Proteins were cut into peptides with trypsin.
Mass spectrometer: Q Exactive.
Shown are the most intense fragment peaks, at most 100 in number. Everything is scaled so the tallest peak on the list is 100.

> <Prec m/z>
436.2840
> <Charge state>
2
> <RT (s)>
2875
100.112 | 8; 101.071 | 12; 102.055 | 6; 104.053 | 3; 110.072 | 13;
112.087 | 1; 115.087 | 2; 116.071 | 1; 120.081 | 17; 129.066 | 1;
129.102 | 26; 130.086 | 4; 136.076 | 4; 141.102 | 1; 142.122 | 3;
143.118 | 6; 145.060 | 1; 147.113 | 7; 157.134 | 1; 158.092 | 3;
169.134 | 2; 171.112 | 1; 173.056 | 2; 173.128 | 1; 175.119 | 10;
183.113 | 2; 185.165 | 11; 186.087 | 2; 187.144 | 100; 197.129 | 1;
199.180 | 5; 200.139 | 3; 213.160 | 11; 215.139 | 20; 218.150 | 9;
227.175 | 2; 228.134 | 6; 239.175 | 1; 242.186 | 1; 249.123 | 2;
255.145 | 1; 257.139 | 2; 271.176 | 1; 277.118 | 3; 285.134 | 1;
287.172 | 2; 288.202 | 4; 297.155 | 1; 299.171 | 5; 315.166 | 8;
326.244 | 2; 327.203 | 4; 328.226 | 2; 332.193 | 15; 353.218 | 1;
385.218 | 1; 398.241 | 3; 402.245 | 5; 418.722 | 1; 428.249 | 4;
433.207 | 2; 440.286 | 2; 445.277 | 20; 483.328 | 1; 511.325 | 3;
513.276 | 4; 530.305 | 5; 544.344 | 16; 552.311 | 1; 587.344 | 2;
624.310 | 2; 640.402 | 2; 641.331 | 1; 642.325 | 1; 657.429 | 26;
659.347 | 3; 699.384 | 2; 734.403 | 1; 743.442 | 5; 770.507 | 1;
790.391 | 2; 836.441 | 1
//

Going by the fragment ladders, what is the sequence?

Precursor m/z = 436.2840, charge = 2+, neutral mass = 870.553 Da.

Take water plus a proton (19.018) as the start and read the y series from the C-terminus:
y1 147.113: +128.095 = K
y2 218.150: +71.037 = A
y3 332.193: +114.043 = N
y4 445.277: +113.084 = L/I
y5 544.344: +99.067 = V
y6 657.429: +113.085 = L/I
y7 770.507: +113.078 = L/I
Remaining mass between the last y ion and MH+: 101.05 = T

b series, N-terminal residue first, counted from a proton (1.007):
b2 215.139: +214.132 = a gap that may be L/I + T (this step gives no order)
b3 328.226: +113.087 = L/I

TLLVLNAK, calculated mass 870.554 Da, is the peptide that was matched. Telling L from I takes more than these masses.

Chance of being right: 99%
Peak labels: 129.102 (y1-H2O), 130.086 (y1-NH3), 147.113 (y1), 158.092 (internal NA-CO), 185.165 (internal LV-CO), 186.087 (internal NA), 187.144 (a2), 197.129 (b2-H2O), 199.180 (internal LL-CO), 200.139 (y2-H2O), 213.160 (internal LV), 215.139 (b2), 218.150 (y2), 227.175 (internal LL), 228.134 (internal LN), 299.171 (internal LNA), 315.166 (y3-NH3), 326.244 (internal LLV), 327.203 (internal VLN), 328.226 (b3), 332.193 (y3), 398.241 (internal VLNA), 428.249 (y4-NH3), 440.286 (internal LVLN), 445.277 (y4), 544.344 (y5), 640.402 (y6-NH3), 657.429 (y6), 770.507 (y7)
Looks chimeric with: IKFEMEQNLR, 3+, precursor 436.56. Ions: 175.119 (y1), 242.186 (b2), 288.202 (y2), 402.245 (y3), 530.305 (y4), 659.347 (y5), 790.391 (y6)